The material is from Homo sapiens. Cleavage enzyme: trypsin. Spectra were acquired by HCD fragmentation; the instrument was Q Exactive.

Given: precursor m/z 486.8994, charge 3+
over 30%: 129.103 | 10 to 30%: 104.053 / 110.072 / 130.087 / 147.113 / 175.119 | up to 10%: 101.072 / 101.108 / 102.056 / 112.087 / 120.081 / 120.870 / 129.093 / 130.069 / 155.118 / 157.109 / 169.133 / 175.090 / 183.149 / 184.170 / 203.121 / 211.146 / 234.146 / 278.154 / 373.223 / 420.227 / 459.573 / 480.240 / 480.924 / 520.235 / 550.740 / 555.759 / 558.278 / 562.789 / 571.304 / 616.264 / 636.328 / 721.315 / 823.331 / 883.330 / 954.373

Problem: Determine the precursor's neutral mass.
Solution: That works out to 1457.676 Da: (m/z − 1.00728) × 3.

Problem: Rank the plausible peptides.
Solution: KVMAGNHGEDAAMK (prob. 99%)

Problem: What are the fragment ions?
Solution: 101.108 -> a1; 102.056 -> imm. E; 104.053 -> imm. M; 110.072 -> imm. H; 129.103 -> y1-18; 130.087 -> y1-17; 147.113 -> y1; 211.146 -> b2-17; 278.154 -> y2; 420.227 -> y4; 520.235 -> b10^2+; 550.740 -> y11^2+; 555.759 -> b11^2+; 616.264 -> y12^2+; 721.315 -> y7

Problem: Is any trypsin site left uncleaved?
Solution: Count: 1. Location: after K1.

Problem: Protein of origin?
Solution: Late secretory pathway protein AVL9 homolog (AVL9, Q8NBF6), residues 279 to 292.